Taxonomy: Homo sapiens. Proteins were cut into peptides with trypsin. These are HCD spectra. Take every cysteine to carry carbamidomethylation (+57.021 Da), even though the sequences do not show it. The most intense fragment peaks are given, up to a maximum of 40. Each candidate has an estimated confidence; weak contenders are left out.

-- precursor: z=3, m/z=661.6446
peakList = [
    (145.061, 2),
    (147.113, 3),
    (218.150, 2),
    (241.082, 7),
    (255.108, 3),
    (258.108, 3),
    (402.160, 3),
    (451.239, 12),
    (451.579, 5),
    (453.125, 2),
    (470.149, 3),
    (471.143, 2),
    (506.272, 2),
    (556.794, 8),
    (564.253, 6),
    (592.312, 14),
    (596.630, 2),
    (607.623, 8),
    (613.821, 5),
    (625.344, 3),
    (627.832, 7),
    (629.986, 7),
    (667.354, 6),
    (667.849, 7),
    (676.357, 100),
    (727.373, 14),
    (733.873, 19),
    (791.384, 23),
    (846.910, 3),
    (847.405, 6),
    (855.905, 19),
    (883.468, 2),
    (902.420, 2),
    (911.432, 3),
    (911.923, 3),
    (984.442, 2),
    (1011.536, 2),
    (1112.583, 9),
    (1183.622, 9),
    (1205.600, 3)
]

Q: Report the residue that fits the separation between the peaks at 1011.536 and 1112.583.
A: Peak-to-peak difference 101.047; matches threonine (T), residue mass 101.048.

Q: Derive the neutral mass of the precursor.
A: It is 1981.912 Da, since (m/z − 1.00728) × 3 gives that value.

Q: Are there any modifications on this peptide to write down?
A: Nope.

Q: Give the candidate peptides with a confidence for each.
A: GSQEDDPAATQRPPSNGGAK
Reliability: 0.99

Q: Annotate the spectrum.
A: 147.113 is y1, 218.150 is y2, 727.373 is y8, 883.468 is y9, 1011.536 is y10, 506.272 is y10++, 1112.583 is y11, 556.794 is y11++, 1183.622 is y12, 592.312 is y12++, 627.832 is y13++, 676.357 is y14++, 733.873 is y15++, 791.384 is y16++, 855.905 is y17++, 145.061 is b2, 402.160 is b4, 667.354 is y14-H2O++, 667.849 is y14-NH3++, 846.910 is y17-H2O++, 911.432 is y18-NH3++, 255.108 is b3-H2O, 258.108 is int QE, 625.344 is int PAATQR, 847.405 is y17-H2O++ M+1

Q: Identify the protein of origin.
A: Transcription factor 20 (TCF20, Q9UGU0), residues 626 to 645.

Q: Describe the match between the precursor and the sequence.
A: Calculation gives m/z 661.6436, hence an error of +1.5 ppm.

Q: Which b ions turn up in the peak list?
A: b2 and b4.